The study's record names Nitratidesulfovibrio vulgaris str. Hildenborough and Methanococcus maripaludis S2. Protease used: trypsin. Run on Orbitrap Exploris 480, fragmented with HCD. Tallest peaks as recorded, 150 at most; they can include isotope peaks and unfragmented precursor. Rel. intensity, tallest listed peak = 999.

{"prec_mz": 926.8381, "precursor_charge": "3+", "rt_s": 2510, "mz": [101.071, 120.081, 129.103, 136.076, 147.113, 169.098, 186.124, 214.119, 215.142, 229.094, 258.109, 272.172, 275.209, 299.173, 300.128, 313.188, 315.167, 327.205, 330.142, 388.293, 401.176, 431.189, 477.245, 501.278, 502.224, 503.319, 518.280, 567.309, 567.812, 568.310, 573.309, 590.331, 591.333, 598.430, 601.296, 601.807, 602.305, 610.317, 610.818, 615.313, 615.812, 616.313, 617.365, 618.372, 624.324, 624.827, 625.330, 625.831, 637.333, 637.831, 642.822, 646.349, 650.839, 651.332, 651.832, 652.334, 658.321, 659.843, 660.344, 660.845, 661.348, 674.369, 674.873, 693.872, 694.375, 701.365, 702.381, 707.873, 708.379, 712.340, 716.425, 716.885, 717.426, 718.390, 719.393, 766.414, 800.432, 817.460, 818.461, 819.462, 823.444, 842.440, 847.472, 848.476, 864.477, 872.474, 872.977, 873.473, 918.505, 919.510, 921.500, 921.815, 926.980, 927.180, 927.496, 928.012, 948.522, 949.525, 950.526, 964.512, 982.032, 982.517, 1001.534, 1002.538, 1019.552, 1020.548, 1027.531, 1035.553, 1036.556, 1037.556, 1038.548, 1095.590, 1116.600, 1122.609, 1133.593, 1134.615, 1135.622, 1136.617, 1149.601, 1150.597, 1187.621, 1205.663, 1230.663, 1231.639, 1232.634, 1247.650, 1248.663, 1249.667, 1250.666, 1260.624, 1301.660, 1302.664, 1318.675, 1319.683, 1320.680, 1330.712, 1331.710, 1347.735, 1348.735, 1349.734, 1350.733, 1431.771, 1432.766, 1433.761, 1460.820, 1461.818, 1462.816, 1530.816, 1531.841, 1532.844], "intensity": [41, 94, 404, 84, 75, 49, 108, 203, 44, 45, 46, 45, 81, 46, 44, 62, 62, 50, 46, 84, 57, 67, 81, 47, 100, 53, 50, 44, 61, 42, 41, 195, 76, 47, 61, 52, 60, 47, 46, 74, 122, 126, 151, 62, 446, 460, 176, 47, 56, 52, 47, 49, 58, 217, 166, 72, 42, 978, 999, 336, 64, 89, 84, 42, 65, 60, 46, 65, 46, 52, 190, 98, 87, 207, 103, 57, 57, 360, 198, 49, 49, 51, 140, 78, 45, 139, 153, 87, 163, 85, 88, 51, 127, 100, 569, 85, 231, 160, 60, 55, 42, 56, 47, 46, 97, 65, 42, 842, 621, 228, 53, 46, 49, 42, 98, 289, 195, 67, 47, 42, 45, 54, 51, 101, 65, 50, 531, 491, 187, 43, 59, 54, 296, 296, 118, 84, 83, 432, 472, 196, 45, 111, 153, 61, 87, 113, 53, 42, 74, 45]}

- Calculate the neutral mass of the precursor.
  It is 2777.492 Da, since (m/z − 1.00728) × 3 gives that value.

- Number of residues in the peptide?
  It contains 25 residues.

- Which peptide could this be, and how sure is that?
  KYNALQVTTNNAIVNVSTMVNDLKK 99%

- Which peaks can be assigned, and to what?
  147.113 -> y1+, 275.209 -> y2+, 388.293 -> y3+, 503.319 -> y4+, 617.365 -> y5+, 716.425 -> y6+, 847.472 -> y7+, 948.522 -> y8+, 1035.553 -> y9+, 518.280 -> y9++, 1134.615 -> y10+, 567.812 -> y10++, 1248.663 -> y11+, 1347.735 -> y12+, 674.369 -> y12++, 1460.820 -> y13+, 1531.841 -> y14+, 823.444 -> y15++, 477.245 -> b4+, 590.331 -> b5+, 718.390 -> b6+, 817.460 -> b7+, 918.505 -> b8+, 1019.552 -> b9+, 1133.593 -> b10+, 567.309 -> b10++, 1247.650 -> b11+, 624.324 -> b11++, 1318.675 -> b12+, 659.843 -> b12++, 1431.771 -> b13+, 1530.816 -> b14+, 872.474 -> b16++, 129.103 -> y1-H2O+, 1116.600 -> y10-H2O+, 1230.663 -> y11-H2O+, 1231.639 -> y11-NH3+, 1330.712 -> y12-NH3+, 573.309 -> b5-NH3+, 701.365 -> b6-NH3+, 800.432 -> b7-NH3+, 1001.534 -> b9-H2O+, 501.278 -> b9-H2O++, 615.313 -> b11-H2O++, 615.812 -> b11-NH3++, 1301.660 -> b12-NH3+, 650.839 -> b12-H2O++, 651.332 -> b12-NH3++, 707.873 -> b13-NH3++, 186.124 -> int. VN-CO, 214.119 -> int. VN, 229.094 -> int. NN, 299.173 -> int. NAL, 300.128 -> int. NNA, 313.188 -> int. ALQ, 327.205 -> int. IVN, 330.142 -> int. TNN, 401.176 -> int. TNNA, 431.189 -> int. TTNN, 101.071 -> Imm-Q, 136.076 -> Imm-Y, 568.310 -> y10++ isotope, 591.333 -> b5+ isotope, 616.313 -> b11-NH3++ isotope, 618.372 -> y5+ isotope, 624.827 -> b11++ isotope, 625.330 -> b11++ 2nd isotope, 625.831 -> b11++ 3rd isotope, 651.832 -> b12-NH3++ isotope, 652.334 -> b12-NH3++ 2nd isotope, 660.344 -> b12++ isotope, 660.845 -> b12++ 2nd isotope, 661.348 -> b12++ 3rd isotope, 674.873 -> y12++ isotope, 708.379 -> b13-NH3++ isotope, 717.426 -> y6+ isotope, 719.393 -> b6+ isotope, 818.461 -> b7+ isotope, 819.462 -> b7+ 2nd isotope, 848.476 -> y7+ isotope, 872.977 -> b16++ isotope, 873.473 -> b16++ 2nd isotope, 919.510 -> b8+ isotope, 949.525 -> y8+ isotope, 950.526 -> y8+ 2nd isotope, 1002.538 -> b9-H2O+ isotope, 1020.548 -> b9+ isotope, 1036.556 -> y9+ isotope, 1037.556 -> y9+ 2nd isotope, 1135.622 -> y10+ isotope, 1136.617 -> y10+ 2nd isotope, 1232.634 -> y11-NH3+ isotope, 1249.667 -> y11+ isotope, 1250.666 -> y11+ 2nd isotope, 1302.664 -> b12-NH3+ isotope, 1319.683 -> b12+ isotope, 1320.680 -> b12+ 2nd isotope, 1331.710 -> y12-NH3+ isotope, 1348.735 -> y12+ isotope, 1349.734 -> y12+ 2nd isotope, 1350.733 -> y12+ 3rd isotope, 1432.766 -> b13+ isotope, 1433.761 -> b13+ 2nd isotope, 1461.818 -> y13+ isotope, 1462.816 -> y13+ 2nd isotope, 1532.844 -> y14+ isotope

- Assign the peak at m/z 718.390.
  Identity of m/z 718.390: b6+ - the first 6 residues (KYNALQ), charge 1+.

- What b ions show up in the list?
  b4, b5, b6, b7, b8, b9, b10, b11, b12, b13, b14 and b16.

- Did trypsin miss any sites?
  2, C-terminal to K1 and K24.

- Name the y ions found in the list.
  y1, y2, y3, y4, y5, y6, y7, y8, y9, y10, y11, y12, y13, y14 and y15.